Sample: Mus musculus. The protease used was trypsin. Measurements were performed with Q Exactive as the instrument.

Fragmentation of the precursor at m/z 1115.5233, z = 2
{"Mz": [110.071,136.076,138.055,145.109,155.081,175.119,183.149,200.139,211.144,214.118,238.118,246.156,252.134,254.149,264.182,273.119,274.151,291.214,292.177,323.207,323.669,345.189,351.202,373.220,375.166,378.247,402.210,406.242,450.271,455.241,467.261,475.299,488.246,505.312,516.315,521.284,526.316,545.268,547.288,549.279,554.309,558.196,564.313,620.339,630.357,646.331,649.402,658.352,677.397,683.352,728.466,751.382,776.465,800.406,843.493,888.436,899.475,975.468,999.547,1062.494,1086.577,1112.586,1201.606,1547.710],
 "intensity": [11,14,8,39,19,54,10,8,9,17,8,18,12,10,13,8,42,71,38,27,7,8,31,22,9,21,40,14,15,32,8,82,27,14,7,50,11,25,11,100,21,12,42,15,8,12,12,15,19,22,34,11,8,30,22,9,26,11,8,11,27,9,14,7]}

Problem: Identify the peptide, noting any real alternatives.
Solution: [+144.1021]-FYVEAC[+57.0215]DDGADDVLIIDR (99%)

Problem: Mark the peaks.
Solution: 136.08 [imm. Y]; 145.11 [tag ion]; 175.12 [y1]; 264.18 [a1]; 273.12 [y2-NH3]; 292.18 [b1]; 455.24 [b2]; 516.32 [y4]; 526.32 [a3]; 554.31 [b3]; 683.35 [b4]; 728.47 [y6]; 843.49 [y7]; 1086.58 [y10]; 1201.61 [y11]; 1547.71 [y14]

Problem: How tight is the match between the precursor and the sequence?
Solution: The expected m/z is 1115.5264, making the error -2.7 ppm.

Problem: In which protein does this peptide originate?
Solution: Phosphatidylinositol-3-phosphatase SAC1 (Sacm1l, Q9EP69), residues 18 to 35.

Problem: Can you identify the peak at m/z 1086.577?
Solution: Identity of m/z 1086.577: y10 - the last 10 residues (GADDVLIIDR), charge 1+.

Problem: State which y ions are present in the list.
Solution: y1, y4, y6, y7, y10, y11 and y14.